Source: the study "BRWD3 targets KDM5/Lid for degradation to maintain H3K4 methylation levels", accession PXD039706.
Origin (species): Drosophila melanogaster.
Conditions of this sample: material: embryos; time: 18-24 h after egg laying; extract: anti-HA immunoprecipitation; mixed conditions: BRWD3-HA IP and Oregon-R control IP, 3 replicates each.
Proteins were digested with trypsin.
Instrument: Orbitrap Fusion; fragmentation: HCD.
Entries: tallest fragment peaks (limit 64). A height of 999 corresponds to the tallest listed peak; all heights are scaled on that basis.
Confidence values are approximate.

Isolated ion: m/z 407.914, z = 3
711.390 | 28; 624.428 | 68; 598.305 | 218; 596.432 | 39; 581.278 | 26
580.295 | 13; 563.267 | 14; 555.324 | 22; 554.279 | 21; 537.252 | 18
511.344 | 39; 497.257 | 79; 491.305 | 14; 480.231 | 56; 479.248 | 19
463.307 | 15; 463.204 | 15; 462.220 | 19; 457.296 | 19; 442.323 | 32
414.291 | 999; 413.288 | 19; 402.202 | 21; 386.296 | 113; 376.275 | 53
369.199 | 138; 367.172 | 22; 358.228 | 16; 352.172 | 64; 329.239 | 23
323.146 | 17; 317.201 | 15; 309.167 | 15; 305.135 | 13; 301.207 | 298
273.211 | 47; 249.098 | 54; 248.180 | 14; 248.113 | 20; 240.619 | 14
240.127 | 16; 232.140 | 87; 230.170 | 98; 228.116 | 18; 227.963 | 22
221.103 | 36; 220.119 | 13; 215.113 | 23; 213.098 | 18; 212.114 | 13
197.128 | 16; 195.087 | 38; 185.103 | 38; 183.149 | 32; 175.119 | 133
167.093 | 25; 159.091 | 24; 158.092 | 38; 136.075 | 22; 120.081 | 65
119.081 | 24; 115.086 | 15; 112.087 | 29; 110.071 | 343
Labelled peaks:
mz,ion
110.071,immonium H
112.087,immonium R-NH3
158.092,y1-NH3
167.093,int HG-CO
175.119,y1
185.103,y3++
195.087,int HG
215.113,y2-NH3
230.170,tag ion
232.140,y2
240.619,y4-NH3++
273.211,a1
301.207,b1
323.146,int QHG
352.172,y3-NH3
367.172,int TQH
369.199,y3
386.296,a2
414.291,b2
479.248,y4-H2O
480.231,y4-NH3
497.257,y4
511.344,b3
580.295,y5-H2O
581.278,y5-NH3
596.432,a4
598.305,y5
624.428,b4
711.390,y6
Candidate sequences:
1. [+229.1629]-ALPITQHGR [99%]
Elemental formula: C51[13C]4H93N16[15N]O14 | Monoisotopic mass: 1220.7192 Da | Backbone bonds with an ion: 8 of 8 | Protein match: Pre-mRNA-splicing factor syf1 homolog (fand, A1Z9G2) | Position in protein: 137-145 | Protein's organism: Drosophila melanogaster | Measured neutral mass: 1220.720 Da | Residues the ladder does not order: none